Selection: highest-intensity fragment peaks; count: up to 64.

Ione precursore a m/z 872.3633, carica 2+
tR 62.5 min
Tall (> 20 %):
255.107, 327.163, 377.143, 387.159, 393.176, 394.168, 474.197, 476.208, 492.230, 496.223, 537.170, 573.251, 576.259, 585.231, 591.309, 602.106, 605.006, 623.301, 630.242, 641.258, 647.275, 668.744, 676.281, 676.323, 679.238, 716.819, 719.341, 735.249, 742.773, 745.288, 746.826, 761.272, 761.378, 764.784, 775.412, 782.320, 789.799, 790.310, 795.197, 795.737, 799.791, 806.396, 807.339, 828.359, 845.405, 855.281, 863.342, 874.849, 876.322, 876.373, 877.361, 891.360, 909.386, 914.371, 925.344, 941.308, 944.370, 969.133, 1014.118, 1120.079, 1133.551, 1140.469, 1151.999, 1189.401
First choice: DFNPVC[+57.0215]GTDMITYPN - low, 55%
Fragment assignments:
b3	377.143
y3	393.176
b4	474.197
y4-H2O	476.208
b7	790.310
b8	891.360

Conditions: Experimental condition: organism: Macaca fascicularis; material: sperm. For digestion, trypsin was used. Run on timsTOF Pro.